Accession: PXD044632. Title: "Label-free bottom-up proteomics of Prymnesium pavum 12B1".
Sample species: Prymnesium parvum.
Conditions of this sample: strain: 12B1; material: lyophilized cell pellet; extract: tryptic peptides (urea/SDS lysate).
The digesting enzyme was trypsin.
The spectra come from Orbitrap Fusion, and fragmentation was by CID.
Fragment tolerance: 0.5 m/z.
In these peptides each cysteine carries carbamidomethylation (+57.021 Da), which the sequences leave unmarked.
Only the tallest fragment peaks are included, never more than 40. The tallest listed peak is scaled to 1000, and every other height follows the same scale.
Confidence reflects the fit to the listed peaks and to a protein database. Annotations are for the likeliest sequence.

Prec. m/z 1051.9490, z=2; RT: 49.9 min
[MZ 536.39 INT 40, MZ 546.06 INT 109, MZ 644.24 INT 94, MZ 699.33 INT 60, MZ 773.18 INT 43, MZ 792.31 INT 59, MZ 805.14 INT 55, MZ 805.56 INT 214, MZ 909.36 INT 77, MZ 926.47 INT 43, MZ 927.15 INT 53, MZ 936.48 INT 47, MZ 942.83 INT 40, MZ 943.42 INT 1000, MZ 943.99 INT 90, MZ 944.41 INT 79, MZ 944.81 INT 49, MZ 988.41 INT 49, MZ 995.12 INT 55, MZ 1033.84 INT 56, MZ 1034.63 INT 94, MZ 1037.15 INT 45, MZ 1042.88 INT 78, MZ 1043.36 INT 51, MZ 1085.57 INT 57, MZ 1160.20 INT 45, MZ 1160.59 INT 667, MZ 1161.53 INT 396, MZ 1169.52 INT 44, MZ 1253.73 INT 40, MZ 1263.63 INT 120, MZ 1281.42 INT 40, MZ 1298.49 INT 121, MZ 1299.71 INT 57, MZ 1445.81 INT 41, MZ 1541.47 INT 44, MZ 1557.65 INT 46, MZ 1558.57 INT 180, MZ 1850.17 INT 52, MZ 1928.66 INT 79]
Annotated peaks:
546.06  y4
644.24  y5-NH3
699.33  b6
805.56  y7
926.47  b8-NH3
943.42  b8
1042.88  parent-H2O++
1160.59  y10
1161.53  y10 isotope
1169.52  b10
1281.42  b11-NH3
1298.49  b11
1557.65  b14
1928.66  b17
ID: GQWNGREDPEEGSDEIER (prob. 0.90)
Modifications: none; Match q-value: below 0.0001; From protein: NADH-cytochrome b5 reductase (AB1Y20_023519, A0AB34JGY7); Protein positions: 111-128; Protein's organism: Prymnesium parvum; Order taken from the database: G1-R6, E7-D8, P9-E10, G12-D14, E15-E17